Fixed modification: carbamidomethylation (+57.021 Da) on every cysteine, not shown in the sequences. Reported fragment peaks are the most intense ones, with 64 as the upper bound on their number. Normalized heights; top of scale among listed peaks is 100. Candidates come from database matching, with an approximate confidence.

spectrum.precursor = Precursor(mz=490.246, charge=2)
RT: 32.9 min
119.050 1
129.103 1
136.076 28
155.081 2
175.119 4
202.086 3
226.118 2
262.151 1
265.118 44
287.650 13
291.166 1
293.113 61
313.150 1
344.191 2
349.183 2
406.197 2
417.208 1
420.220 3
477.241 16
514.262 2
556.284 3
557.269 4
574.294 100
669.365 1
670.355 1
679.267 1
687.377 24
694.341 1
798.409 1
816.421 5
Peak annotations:
- y1, 175.12
- y2, 262.15
- y3, 349.18
- y4, 420.22
- y5, 477.24
- y6, 574.29
- y6++, 287.65
- y7, 687.38
- y7++, 344.19
- y8, 816.42
- b2, 293.11
- b3, 406.20
- y6-H2O, 556.28
- y6-NH3, 557.27
- y7-H2O, 669.37
- y7-NH3, 670.36
- y8-H2O, 798.41
- a2, 265.12
- int PG, 155.08
- int PGA, 226.12
- int PGAS, 313.15
- immonium Y, 136.08
Suggested sequence: YELPGASSR, almost certain, 99%
PTMs: none
Elemental formula: C42H66N12O15
Intensity explained: 96%
Backbone bonds with an ion: 8 of 8
Protein match: Transcription factor Sp6 (SP6, Q3SY56)

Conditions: The sample was taken from Homo sapiens. Acquired with HCD fragmentation.